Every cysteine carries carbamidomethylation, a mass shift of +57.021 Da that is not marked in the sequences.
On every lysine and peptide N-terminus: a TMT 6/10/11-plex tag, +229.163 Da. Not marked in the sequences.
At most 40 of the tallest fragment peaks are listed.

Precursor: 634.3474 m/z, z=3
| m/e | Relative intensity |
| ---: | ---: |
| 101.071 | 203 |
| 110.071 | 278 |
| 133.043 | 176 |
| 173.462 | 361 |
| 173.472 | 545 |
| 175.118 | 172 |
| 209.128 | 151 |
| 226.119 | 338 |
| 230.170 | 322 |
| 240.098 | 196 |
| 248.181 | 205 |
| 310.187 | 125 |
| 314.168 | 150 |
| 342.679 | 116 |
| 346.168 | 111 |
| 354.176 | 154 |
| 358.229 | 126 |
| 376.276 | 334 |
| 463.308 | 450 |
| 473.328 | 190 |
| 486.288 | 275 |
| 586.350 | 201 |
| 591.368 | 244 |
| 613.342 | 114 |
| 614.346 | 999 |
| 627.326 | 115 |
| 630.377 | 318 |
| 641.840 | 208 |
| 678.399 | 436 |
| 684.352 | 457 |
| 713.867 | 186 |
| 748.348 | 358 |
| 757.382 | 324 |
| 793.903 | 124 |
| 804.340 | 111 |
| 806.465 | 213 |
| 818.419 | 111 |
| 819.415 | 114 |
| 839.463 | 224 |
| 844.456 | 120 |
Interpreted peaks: immonium Q 101.071, cleaved tag 230.170, internal QQP 354.176, b1 358.229, y1 376.276, y2 463.308, b2 486.288, a3 586.350, y3 591.368, b3 614.346, y4 678.399, y5 806.465, b5 839.463
Ranking:
1. QQQPQQQQSQSK (confidence 0.99)
Chemical formula: C73[13C]8H135N23[15N]2O27 | Calculated monoisotopic mass: 1900.0168 Da | Protein: Uncharacterized protein (CTHT_0035080, G0S6P1) | Protein positions: 24-35 | Termini: one end was not made by the enzyme | Stretches of unproven order: P4-Q5

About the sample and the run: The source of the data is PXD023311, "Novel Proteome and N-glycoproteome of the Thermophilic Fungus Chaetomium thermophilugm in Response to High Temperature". The sample material stems from Thermochaetoides thermophila. Proteins were digested with trypsin. Spectra were acquired by HCD fragmentation; the instrument was Q Exactive Plus.